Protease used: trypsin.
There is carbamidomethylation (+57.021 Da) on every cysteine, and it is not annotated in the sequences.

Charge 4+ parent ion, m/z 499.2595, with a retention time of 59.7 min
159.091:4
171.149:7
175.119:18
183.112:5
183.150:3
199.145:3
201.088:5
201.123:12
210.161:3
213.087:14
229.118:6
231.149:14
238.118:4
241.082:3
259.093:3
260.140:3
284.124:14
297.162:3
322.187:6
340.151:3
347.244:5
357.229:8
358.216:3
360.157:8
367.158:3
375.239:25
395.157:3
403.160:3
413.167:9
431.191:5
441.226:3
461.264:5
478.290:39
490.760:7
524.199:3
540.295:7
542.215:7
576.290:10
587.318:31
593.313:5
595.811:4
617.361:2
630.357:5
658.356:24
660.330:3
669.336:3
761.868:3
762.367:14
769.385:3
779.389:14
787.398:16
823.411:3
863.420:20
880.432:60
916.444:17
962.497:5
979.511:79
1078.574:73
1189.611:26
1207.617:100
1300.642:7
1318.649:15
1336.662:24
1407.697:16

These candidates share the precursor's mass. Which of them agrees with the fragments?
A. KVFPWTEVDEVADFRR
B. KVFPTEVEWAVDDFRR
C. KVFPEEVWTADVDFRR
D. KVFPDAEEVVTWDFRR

Answer: D

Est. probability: 0.99
What each peak is: 175.119 y1, 478.290 y3, 593.313 y4, 297.162 y4(2+), 779.389 y5, 880.432 y6, 979.511 y7, 1078.574 y8, 1207.617 y9, 1336.662 y10, 1407.697 y11, 761.868 y12(2+), 375.239 b3, 587.318 b5, 658.356 b6, 787.398 b7, 916.444 b8, 461.264 y3-17, 576.290 y4-17, 762.367 y5-17, 863.420 y6-17, 962.497 y7-17, 1189.611 y9-18, 1318.649 y10-18, 660.330 y10-17(2+), 210.161 b2-18, 357.229 b3-18, 358.216 b3-17, 769.385 b7-18, 347.244 a3, 630.357 a6, 171.149 internal VV-28, 183.112 internal VT-18, 199.145 internal VV, 201.088 internal AE, 201.123 internal VT, 213.087 internal PD, 229.118 internal EV, 241.082 internal EE-18, 259.093 internal EE, 284.124 internal PDA, 360.157 internal FPD, 403.160 internal TWD, 413.167 internal PDAE, 431.191 internal FPDA, 159.091 immonium W